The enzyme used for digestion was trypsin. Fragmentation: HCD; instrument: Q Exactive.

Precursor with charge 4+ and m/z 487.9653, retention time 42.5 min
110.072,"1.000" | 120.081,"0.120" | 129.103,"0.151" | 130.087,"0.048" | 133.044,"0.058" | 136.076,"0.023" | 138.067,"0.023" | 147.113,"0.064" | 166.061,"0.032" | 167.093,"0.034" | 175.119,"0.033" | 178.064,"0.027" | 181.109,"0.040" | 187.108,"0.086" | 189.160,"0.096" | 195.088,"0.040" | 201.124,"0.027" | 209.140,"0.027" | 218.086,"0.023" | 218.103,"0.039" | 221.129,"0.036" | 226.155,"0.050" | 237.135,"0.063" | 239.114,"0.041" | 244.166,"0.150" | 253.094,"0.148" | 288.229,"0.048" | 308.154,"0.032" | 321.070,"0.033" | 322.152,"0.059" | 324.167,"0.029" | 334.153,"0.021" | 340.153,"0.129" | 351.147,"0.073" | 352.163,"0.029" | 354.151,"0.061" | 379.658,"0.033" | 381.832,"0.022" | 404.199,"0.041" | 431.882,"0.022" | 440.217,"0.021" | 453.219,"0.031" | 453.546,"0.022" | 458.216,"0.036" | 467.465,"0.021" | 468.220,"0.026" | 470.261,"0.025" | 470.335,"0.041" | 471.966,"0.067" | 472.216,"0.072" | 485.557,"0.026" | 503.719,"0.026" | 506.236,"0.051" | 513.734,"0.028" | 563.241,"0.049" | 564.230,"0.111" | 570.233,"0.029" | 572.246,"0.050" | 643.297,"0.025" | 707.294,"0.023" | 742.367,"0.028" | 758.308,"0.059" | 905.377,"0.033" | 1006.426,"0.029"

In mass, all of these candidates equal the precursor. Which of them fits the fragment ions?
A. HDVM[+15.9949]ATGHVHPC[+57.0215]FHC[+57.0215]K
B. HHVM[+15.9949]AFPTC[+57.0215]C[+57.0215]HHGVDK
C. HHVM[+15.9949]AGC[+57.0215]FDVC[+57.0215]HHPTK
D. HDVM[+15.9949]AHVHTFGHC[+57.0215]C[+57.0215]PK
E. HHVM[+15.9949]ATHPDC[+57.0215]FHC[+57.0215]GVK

D, i.e. HDVM[+15.9949]AHVHTFGHC[+57.0215]C[+57.0215]PK. Matched b and y ions per candidate: 5 for A, 4 for B, 2 for C, 18 for D and 2 for E.

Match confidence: 99%
Fragment assignments:
y1: 147.113
y2: 244.166
y3: 404.199
y4: 564.230
y5++: 351.147
y6: 758.308
y6++: 379.658
y7: 905.377
y8: 1006.426
y8++: 503.719
y9++: 572.246
y9+++: 381.832
b2: 253.094
b3: 352.163
b5: 570.233
b6: 707.294
b6++: 354.151
b8++: 472.216
y1-H2O: 129.103
y1-NH3: 130.087
y2-H2O: 226.155
y9-H2O++: 563.241
b3-H2O: 334.153
b5-CH4SO: 506.236
b6-CH4SO: 643.297
b7-CH4SO: 742.367
b9-H2O++: 513.734
a3: 324.167
precursor-CH4SO++++: 471.966
int. GH-CO: 167.093
int. GH: 195.088
int. HV-CO: 209.140
int. HV: 237.135
int. HT: 239.114
int. C[+57.0215]C[+57.0215]: 321.070
immonium H: 110.072
immonium F: 120.081
immonium C(cam): 133.044